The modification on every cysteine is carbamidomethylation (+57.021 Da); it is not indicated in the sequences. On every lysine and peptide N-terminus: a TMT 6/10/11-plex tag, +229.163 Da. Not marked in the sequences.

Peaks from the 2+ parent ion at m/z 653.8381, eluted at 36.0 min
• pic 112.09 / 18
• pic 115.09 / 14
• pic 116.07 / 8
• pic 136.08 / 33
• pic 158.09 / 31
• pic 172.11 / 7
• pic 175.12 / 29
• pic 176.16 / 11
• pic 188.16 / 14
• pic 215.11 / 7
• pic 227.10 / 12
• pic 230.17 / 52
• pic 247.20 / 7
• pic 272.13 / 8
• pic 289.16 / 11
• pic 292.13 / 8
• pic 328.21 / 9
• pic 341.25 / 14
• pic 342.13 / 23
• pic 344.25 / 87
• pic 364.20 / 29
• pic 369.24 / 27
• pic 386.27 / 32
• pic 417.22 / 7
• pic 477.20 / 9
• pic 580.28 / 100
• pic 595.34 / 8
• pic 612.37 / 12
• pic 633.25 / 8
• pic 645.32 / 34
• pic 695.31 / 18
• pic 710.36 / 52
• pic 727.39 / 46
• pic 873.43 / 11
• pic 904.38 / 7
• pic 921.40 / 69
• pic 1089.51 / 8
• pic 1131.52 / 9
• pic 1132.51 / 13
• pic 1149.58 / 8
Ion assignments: y1 +R 175.12, y3 +GG 289.16, y4 +Q 417.22, y5 +Y 580.28, y6 +D 695.31, y8 +PE 921.40, b1 +R 386.27, b3 +PE 612.37, b4 +D 727.39, b4²⁺ 364.20, y1-NH3 158.09, y2-NH3 215.11, y3-NH3 272.13, y8-NH3 904.38, b3-NH3 595.34, b4-NH3 710.36, b5-NH3 873.43, precursor-NH3²⁺ 645.32, internal-PE 227.10, internal-YQ 292.13, internal-PED 342.13, internal-PEDYQ 633.25, imm. R-NH3 112.09, imm. Y 136.08, cleaved tag 230.17
Interpretation: RPEDYQGGR
Confidence in the match: 99%
Molecular formula: C52[13C]4H88N17[15N]O18 | Error: -0.9 ppm | Explained intensity: 73% | Backbone bonds with an ion: 6 of 8 | Protein match: Protein disulfide-isomerase A6 (PDIA6, Q15084) | Position in protein: 110-118

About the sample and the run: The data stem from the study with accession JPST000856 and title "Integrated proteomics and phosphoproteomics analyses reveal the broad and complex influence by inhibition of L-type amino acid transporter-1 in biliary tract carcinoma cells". The biological material was derived from Homo sapiens. The sample: strain: KKU-213; material: biliary tract cancer cells; extract: whole proteome. Digestion protease: trypsin. Source instrument: Q Exactive.